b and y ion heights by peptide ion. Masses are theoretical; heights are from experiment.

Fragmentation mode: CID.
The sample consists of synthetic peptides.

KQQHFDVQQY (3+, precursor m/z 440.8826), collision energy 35
129.0840   2 <b(2)²⁺>
182.0812   32 <y(1)>
193.1133   1 <b(3)²⁺>
257.1608   1 <b(2)>
310.1397   7 <y(2)>
335.1770   2 <b(5)²⁺>
385.2194   1 <b(3)>
392.6905   7 <b(6)²⁺>
442.2247   1 <b(7)²⁺>
506.2540   66 <b(8)²⁺>
522.2783   1 <b(4)>
532.7434   1 <y(8)²⁺>
537.2667   1 <y(4)>
570.2833   100 <b(9)²⁺>
669.3467   1 <b(5)>
784.3737   1 <b(6)>
883.4421   1 <b(7)>
1011.5007   1 <b(8)>

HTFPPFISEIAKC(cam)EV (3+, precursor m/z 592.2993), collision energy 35
239.1139   2 <b(2)>
242.1212   4 <b(4)²⁺>
247.1288   5 <y(2)>
268.1309   9 <y(4)²⁺>
360.1915   6 <y(6)²⁺>
364.1818   6 <b(6)²⁺>
386.1823   4 <b(3)>
407.1595   18 <y(3)>
420.7238   33 <b(7)²⁺>
424.7128   5 <y(7)²⁺>
464.2398   27 <b(8)²⁺>
468.2288   24 <y(8)²⁺>
483.2350   23 <b(4)>
528.7611   45 <b(9)²⁺>
535.2545   95 <y(4)>
580.2878   47 <b(5)>
585.3031   8 <b(10)²⁺>
598.3050   4 <y(10)²⁺>
606.2916   49 <y(5)>
620.8217   52 <b(11)²⁺>
684.8691   27 <b(12)²⁺>
695.3578   6 <y(12)²⁺>
719.3756   35 <y(6)>
727.3562   27 <b(6)>
764.8845   100 <b(13)²⁺>
819.4158   10 <y(14)²⁺>
840.4403   25 <b(7)>
848.4182   8 <y(7)>
927.4723   5 <b(8)>
935.4503   9 <y(8)>
1048.5343   1 <y(9)>
1056.5149   23 <b(9)>
1169.5990   1 <b(10)>
1240.6361   8 <b(11)>
1368.7311   1 <b(12)>

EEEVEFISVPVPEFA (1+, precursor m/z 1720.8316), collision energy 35
487.2035   1 <b(4)>
562.2871   1 <y(5)>
616.2460   3 <b(5)>
659.3399   100 <y(6)>
758.4083   16 <y(7)>
763.3145   6 <b(6)>
845.4404   24 <y(8)>
876.3986   25 <b(7)>
958.5244   5 <y(9)>
963.4305   11 <b(8)>
1062.4990   70 <b(9)>
1105.5928   6 <y(10)>
1159.5518   2 <b(10)>
1234.6354   3 <y(11)>
1258.6201   11 <b(11)>
1333.7039   2 <y(12)>
1355.6730   1 <b(12)>
1462.7465   1 <y(13)>
1484.7156   4 <b(13)>
1591.7891   1 <y(14)>
1631.7839   10 <b(14)>

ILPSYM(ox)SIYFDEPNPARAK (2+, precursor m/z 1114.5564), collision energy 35
324.2282   1 <b(3)>
374.2510   1 <y(3)>
411.2602   1 <b(4)>
445.2881   1 <y(4)>
499.2567   1 <y(9)²⁺>
542.3409   4 <y(5)>
572.7909   1 <y(10)²⁺>
574.3235   1 <b(5)>
656.3839   1 <y(6)>
721.3589   1 <b(6)>
753.4366   19 <y(7)>
754.3806   7 <y(13)²⁺>
808.3909   2 <b(7)>
827.8983   1 <y(14)²⁺>
882.4792   29 <y(8)>
909.4300   2 <y(15)²⁺>
921.4750   5 <b(8)>
952.9460   1 <y(16)²⁺>
997.5061   6 <y(9)>
1001.4724   100 <y(17)²⁺>
1041.5037   2 <b(18)²⁺>
1058.0144   5 <y(18)²⁺>
1084.5383   5 <b(9)>
1144.5746   7 <y(10)>
1231.6068   2 <b(10)>
1307.6378   15 <y(11)>
1346.6337   6 <b(11)>
1420.7219   3 <y(12)>
1475.6763   3 <b(12)>
1507.7540   5 <y(13)>
1572.7290   1 <b(13)>
1654.7894   2 <y(14)>
1686.7720   1 <b(14)>
1783.8247   1 <b(15)>
1817.8527   1 <y(15)>
1854.8618   1 <b(16)>
1904.8848   1 <y(16)>

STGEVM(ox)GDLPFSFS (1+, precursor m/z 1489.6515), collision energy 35
474.2195   1 <b(5)>
487.2187   1 <y(4)>
584.2715   25 <y(5)>
621.2549   3 <b(6)>
678.2763   2 <b(7)>
697.3555   29 <y(6)>
793.3033   11 <b(8)>
812.3825   1 <y(7)>
869.4039   7 <y(8)>
906.3873   88 <b(9)>
1003.4401   2 <b(10)>
1016.4393   28 <y(9)>
1115.5078   15 <y(10)>
1150.5085   37 <b(11)>
1237.5405   30 <b(12)>
1244.5504   2 <y(11)>
1301.5718   17 <y(12)>
1384.6089   100 <b(13)>
1402.6195   2 <y(13)>

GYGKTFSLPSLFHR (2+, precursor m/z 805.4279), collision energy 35
278.1135   1 <b(3)>
312.1779   4 <y(2)>
371.1819   2 <b(7)²⁺>
406.2085   7 <b(4)>
435.2532   1 <y(7)²⁺>
459.2463   8 <y(3)>
476.2504   4 <b(9)²⁺>
507.2562   11 <b(5)>
552.3035   1 <y(9)²⁺>
572.3303   4 <y(4)>
576.3084   1 <b(11)²⁺>
654.3246   13 <b(6)>
659.3624   8 <y(5)>
666.8748   5 <y(11)²⁺>
695.3855   19 <y(12)²⁺>
718.3721   2 <b(13)²⁺>
741.3566   15 <b(7)>
756.4152   100 <y(6)>
776.9172   4 <y(13)²⁺>
854.4407   36 <b(8)>
869.4992   20 <y(7)>
951.4935   2 <b(9)>
956.5312   32 <y(8)>
1038.5255   2 <b(10)>
1103.5996   32 <y(9)>
1151.6095   5 <b(11)>
1204.6473   39 <y(10)>
1298.6780   3 <b(12)>
1332.7423   1 <y(11)>
1389.7638   1 <y(12)>
1435.7368   6 <b(13)>

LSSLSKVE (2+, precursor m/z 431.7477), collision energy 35
148.0604   9 <y(1)>
201.1234   36 <b(2)>
247.1288   5 <y(2)>
288.1554   3 <b(3)>
288.1736   3 <y(5)²⁺>
308.6869   1 <b(6)²⁺>
331.6896   8 <y(6)²⁺>
358.2211   2 <b(7)²⁺>
375.2056   11 <y(7)²⁺>
375.2238   11 <y(3)>
401.2395   8 <b(4)>
462.2558   35 <y(4)>
488.2715   3 <b(5)>
575.3399   14 <y(5)>
616.3665   5 <b(6)>
662.3719   100 <y(6)>
715.4349   23 <b(7)>
749.4039   13 <y(7)>

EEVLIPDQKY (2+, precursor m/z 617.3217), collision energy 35
182.0812   1 <y(1)>
259.0925   2 <b(2)>
310.1761   1 <y(2)>
325.6609   1 <y(5)²⁺>
358.1609   4 <b(3)>
382.2029   1 <y(6)²⁺>
438.2347   3 <y(3)>
471.2449   9 <b(4)>
488.2791   1 <y(8)²⁺>
526.7848   1 <b(9)²⁺>
552.8004   1 <y(9)²⁺>
553.2617   1 <y(4)>
584.3290   32 <b(5)>
650.3144   100 <y(5)>
681.3818   1 <b(6)>
763.3985   15 <y(6)>
796.4087   1 <b(7)>
876.4825   8 <y(7)>
924.4673   2 <b(8)>
975.5510   4 <y(8)>
1052.5623   1 <b(9)>
1104.5935   1 <y(9)>

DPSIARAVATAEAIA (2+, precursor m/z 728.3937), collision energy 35
213.0870   1 <b(2)>
274.1761   1 <y(3)>
300.1190   1 <b(3)>
356.1928   1 <b(7)²⁺>
403.2187   2 <y(4)>
413.2031   1 <b(4)>
441.2456   1 <b(9)²⁺>
474.2558   2 <y(5)>
484.2402   2 <b(5)>
491.7694   1 <b(10)²⁺>
522.2958   2 <y(11)²⁺>
527.2880   2 <b(11)²⁺>
575.3035   5 <y(6)>
578.8379   2 <y(12)²⁺>
591.8093   12 <b(12)²⁺>
622.3539   4 <y(13)²⁺>
627.3279   76 <b(13)²⁺>
640.3413   2 <b(6)>
646.3406   9 <y(7)>
670.8802   10 <y(14)²⁺>
683.8699   100 <b(14)²⁺>
711.3784   8 <b(7)>
745.4091   1 <y(8)>
810.4468   13 <b(8)>
816.4462   1 <y(9)>
881.4839   8 <b(9)>
972.5472   1 <y(10)>
982.5316   7 <b(10)>
1043.5844   2 <y(11)>
1053.5687   6 <b(11)>
1156.6685   1 <y(12)>
1182.6113   5 <b(12)>
1243.7004   1 <y(13)>
1253.6484   9 <b(13)>

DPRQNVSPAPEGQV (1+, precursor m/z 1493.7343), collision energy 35
529.2617   1 <y(5)>
600.2988   1 <y(6)>
611.2896   1 <b(5)>
697.3515   1 <y(7)>
710.3580   1 <b(6)>
784.3835   1 <y(8)>
797.3900   1 <b(7)>
883.4520   1 <y(9)>
965.4799   1 <b(9)>
997.4949   1 <y(10)>
1062.5327   1 <b(10)>
1125.5535   1 <y(11)>
1191.5753   1 <b(11)>
1248.5967   1 <b(12)>
1281.6545   3 <y(12)>
1376.6553   1 <b(13)>
1378.7074   100 <y(13)>

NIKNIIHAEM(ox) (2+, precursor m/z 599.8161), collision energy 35
228.1343   13 <b(2)>
292.1818   4 <b(5)²⁺>
295.0958   11 <y(2)>
308.6416   2 <y(5)²⁺>
356.2292   23 <b(3)>
365.1836   2 <y(6)²⁺>
366.1329   15 <y(3)>
417.2532   24 <b(7)²⁺>
422.2051   3 <y(7)²⁺>
452.7718   16 <b(8)²⁺>
470.2722   32 <b(4)>
486.2526   52 <y(8)²⁺>
503.1919   49 <y(4)>
517.2931   95 <b(9)²⁺>
542.7946   29 <y(9)²⁺>
583.3562   100 <b(5)>
616.2759   16 <y(5)>
696.4403   51 <b(6)>
729.3600   15 <y(6)>
833.4992   27 <b(7)>
843.4029   34 <y(7)>
904.5363   18 <b(8)>
971.4979   30 <y(8)>
1033.5789   15 <b(9)>
1084.5819   2 <y(9)>